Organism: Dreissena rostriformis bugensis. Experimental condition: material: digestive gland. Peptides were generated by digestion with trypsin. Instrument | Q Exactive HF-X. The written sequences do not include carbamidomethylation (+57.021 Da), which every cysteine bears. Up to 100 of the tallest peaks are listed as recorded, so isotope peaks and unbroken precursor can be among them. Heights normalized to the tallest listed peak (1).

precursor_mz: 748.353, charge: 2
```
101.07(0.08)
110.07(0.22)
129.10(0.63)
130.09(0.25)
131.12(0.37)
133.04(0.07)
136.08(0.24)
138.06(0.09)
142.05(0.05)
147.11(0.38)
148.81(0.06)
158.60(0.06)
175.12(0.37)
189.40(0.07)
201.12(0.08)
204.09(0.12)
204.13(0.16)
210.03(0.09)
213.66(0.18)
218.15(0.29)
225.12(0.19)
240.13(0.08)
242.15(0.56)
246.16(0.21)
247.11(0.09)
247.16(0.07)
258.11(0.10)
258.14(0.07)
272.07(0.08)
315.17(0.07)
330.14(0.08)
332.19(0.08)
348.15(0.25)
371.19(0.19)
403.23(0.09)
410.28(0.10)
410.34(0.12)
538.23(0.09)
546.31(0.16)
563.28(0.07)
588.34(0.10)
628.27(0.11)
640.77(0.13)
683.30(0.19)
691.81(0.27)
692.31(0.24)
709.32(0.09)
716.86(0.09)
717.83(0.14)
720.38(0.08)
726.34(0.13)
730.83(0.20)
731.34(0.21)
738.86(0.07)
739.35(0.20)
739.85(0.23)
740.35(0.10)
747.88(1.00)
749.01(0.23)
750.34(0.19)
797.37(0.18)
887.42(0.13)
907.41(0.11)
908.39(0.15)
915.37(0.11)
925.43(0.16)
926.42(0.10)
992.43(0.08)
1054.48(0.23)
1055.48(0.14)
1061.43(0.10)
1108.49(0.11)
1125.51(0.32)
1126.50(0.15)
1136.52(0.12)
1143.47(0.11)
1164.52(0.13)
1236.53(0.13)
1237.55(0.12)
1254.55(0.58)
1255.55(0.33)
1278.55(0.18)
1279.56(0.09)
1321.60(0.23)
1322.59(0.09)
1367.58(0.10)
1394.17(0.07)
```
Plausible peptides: {"LQEAEQAAETANAK plus a sodium ion in place of a proton (+21.982 Da), site not determined": "90%"}
Precursor neutral mass: 1494.691 Da
Labelled peaks:
ion	m/z
y_1-H2O+	129.10
y_12+	1254.55
b_2+	242.15
y_1+	147.11
y_12+ isotope	1255.55
y_11+	1125.51
y_2+	218.15
y_13++	691.81
y_1-NH3+	130.09
y_13++ isotope	692.31
prec-NH3++	739.85
y_10+	1054.48
prec-H2O++	739.35
y_13-NH3++	683.30
b_3+	371.19
b_2-NH3+	225.12
y_8+	797.37
b_12+	1278.55
y_9+	925.43
y_10+ isotope	1055.48
y_7+	726.34
b_11+	1164.52
a_11+	1136.52
y_11-NH3+	1108.49
int(QE)	258.11
prec-NH3++ isotope	740.35
b_12+ isotope	1279.56
y_4+	403.23
y_7-NH3+	709.32
y_3+	332.19
b_9+	992.43
Q immonium	101.07
y_2-NH3+	201.12
y_3-NH3+	315.17